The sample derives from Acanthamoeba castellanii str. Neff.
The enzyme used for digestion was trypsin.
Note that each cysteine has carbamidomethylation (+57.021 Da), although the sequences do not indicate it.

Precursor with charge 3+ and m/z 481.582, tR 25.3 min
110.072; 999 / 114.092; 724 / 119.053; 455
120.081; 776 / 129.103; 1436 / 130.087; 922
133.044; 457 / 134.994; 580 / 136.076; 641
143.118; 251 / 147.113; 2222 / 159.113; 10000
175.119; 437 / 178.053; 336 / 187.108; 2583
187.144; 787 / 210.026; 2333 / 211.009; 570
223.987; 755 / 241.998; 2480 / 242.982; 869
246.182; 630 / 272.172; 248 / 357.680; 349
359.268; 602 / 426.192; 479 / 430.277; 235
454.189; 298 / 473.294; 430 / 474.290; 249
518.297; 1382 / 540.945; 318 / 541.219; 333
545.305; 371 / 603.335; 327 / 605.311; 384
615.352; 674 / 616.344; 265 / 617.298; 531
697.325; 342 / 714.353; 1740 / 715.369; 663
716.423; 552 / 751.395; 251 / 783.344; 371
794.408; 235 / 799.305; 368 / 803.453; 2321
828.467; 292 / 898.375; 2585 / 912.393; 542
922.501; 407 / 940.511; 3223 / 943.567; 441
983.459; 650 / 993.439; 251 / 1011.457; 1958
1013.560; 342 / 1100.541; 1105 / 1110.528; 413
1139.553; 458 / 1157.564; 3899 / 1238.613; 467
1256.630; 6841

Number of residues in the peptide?
A total of 13 residues.

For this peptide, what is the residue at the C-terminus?
Lysine (K).

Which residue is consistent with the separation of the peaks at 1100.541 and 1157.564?
Peak-to-peak difference 57.023; matches glycine (G), residue mass 57.021.

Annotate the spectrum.
y1+ +K: 147.11
y2+ +V: 246.18
y3+ +L: 359.27
y4+ +D: 474.29
y5+ +E: 603.34
y6+ +L: 716.42
y7+ +S: 803.45
y8+ +H: 940.51
y9+ +C: 1100.54
y10+ +G: 1157.56
y11+ +V: 1256.63
b2+ +SV: 187.11
y1-H2O+: 129.10
y1-NH3+: 130.09
y8-H2O+: 922.50
y10-H2O+: 1139.55
y11-H2O+: 1238.61
a2+: 159.11
int. VGCH: 454.19
H immonium: 110.07
C(cam) immonium: 133.04

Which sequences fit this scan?
SVVGCHSLEDLVK (prob. 99%)

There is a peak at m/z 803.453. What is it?
Peak m/z 803.453 -> y7+: the last 7 residues (SLEDLVK), charge 1+.

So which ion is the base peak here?
That's a2+ at m/z 159.113, in other words the first 2 residues (SV), charge 1+, minus CO.

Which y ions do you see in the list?
y1, y2, y3, y4, y5, y6, y7, y8, y9, y10 and y11.

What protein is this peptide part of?
6-phosphogluconate dehydrogenase, decarboxylating (ACA1_191560, L8GP85), residues 44 to 56.